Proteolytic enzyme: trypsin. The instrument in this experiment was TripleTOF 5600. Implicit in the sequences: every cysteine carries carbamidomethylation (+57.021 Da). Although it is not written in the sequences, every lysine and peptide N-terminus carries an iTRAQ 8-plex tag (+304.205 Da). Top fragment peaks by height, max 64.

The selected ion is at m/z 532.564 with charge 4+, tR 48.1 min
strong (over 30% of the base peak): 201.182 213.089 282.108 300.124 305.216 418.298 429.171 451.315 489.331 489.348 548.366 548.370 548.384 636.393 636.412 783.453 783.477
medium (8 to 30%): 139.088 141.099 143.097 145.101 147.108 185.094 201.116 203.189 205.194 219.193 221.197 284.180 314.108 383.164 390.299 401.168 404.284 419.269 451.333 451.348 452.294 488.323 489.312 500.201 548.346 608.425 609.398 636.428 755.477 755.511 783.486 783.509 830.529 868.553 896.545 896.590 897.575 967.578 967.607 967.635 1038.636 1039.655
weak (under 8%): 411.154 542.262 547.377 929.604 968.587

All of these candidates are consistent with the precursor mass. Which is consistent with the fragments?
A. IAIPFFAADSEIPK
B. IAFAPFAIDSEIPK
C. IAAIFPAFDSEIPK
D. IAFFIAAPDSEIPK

D, that is, IAFFIAAPDSEIPK. Totals of matched b and y ions: 4 for A, 5 for B, 4 for C and 9 for D.

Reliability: almost certain
Assignments: 451.32 -> y1+, 548.37 -> y2+, 418.30 -> b1+, 489.33 -> b2+, 636.39 -> b3+, 783.48 -> b4+, 896.55 -> b5+, 967.58 -> b6+, 1038.64 -> b7+, 390.30 -> a1+, 755.48 -> a4+, 868.55 -> a5+, 968.59 -> b6+ isotope